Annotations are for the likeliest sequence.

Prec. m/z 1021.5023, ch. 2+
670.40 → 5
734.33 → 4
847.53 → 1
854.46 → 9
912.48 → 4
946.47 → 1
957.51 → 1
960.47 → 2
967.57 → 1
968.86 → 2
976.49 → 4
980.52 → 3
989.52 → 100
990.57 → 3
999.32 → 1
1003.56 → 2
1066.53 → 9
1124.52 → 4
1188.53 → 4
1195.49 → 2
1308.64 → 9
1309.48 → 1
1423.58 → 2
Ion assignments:
mz,ion
734.33,b4
854.46,y8
976.49,b6
1066.53,y10
1188.53,b8
1308.64,y12
1309.48,y12 M+1
1423.58,y13
Candidates: {"[+229.1629]-M[+15.9949]ELDLEPDTSYGGTLR": "90%"}
Formula: C84[13C]4H141N20[15N]O32S | Theoretical neutral mass: 2040.9877 Da | Precursor error: +1.2 ppm | Share of listed intensity explained: 24% | Backbone bonds with an ion: 4 of 15 | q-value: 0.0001 | Protein: PABIR family member 2 (PABIR2, Q7Z309) | Residues the ladder does not order: M1-L3, L5-E6, P7-D8, T9-R16

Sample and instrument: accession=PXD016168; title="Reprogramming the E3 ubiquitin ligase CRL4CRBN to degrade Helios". Source species: Homo sapiens. Conditions of this sample: run type: fraction series; strain: Jurkat; material: cells; health: T-cell acute lymphoblastic leukemia cell line; time: 4 hours; tmt channels: vehicle (DMSO) x3, ALV1 1 µM, ALV2 1 µM; fraction: 3. The proteins were cleaved with trypsin. MS instrument: Orbitrap Fusion Lumos | fragmentation: CID. Expect fragment mass errors of up to 0.5 m/z.